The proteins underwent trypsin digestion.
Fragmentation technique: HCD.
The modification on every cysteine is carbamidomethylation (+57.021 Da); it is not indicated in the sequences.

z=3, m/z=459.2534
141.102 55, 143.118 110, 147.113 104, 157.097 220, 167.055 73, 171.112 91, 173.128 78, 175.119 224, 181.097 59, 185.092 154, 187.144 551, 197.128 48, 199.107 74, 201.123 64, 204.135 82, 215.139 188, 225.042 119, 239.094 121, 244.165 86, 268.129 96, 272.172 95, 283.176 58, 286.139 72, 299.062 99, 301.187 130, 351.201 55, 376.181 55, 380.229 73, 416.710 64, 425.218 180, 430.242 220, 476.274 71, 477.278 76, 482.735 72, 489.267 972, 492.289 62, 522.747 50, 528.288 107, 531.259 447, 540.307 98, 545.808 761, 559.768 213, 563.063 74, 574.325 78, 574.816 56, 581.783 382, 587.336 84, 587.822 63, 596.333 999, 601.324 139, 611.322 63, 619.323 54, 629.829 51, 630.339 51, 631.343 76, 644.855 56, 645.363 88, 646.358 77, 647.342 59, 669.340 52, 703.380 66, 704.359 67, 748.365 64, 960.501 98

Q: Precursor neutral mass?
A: 1374.738 Da, calculated as (m/z − 1.00728) × 3.

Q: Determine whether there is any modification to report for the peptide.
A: No, nothing to report.

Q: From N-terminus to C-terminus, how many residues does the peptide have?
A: 13 amino acid residues.

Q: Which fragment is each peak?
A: y11++ = 596.333; y9++ = 489.267; y10++ = 545.808; int. TL-CO = 187.144; y1+ = 175.119; a2+ = 157.097; y12+++ = 430.242; int. TL = 215.139; b2+ = 185.092; b12++ = 601.324; int. LG-CO = 143.118; y9-NH3+ = 960.501; b3-H2O+ = 268.129; int. LG = 171.112; int. PT = 199.107; b3+ = 286.139; y11-NH3++ = 587.822; y4+ = 492.289; int. PT-H2O = 181.097; y12++ = 644.855; int. TL-H2O = 197.128

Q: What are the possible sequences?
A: SPTLGASNRAFVR
Conf.: near certain, 99%
Alternatives: -